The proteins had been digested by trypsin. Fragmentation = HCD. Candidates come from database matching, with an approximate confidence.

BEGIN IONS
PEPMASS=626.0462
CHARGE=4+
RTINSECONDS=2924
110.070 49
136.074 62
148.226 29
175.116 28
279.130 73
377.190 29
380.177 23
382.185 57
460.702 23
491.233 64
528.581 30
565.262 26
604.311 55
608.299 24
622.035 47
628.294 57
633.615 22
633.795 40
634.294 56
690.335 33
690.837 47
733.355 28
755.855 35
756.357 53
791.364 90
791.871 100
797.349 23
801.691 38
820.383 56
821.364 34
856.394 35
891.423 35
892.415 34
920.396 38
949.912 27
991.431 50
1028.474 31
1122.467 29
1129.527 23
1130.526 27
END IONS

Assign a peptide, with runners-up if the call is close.
  VQRDEYEAMIHTHASELNAMR | confident, 99%

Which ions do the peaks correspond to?
175.116: y1
377.190: y3
491.233: y4
604.311: y5
733.355: y6
820.383: y7
891.423: y8
1028.474: y9
1129.527: y10
565.262: y10^2
633.795: y11^2
690.335: y12^2
755.855: y13^2
628.294: b5
791.364: b6
920.396: b7
460.702: b7^2
991.431: b8
1122.467: b9
797.349: b13-17^2
382.185: int. MIH
110.070: Imm-H
136.074: Imm-Y
634.294: y11^2 13C
690.837: y12^2 13C
756.357: y13^2 13C
1130.526: y10 13C

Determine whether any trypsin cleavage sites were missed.
Total missed: 1 (after R3).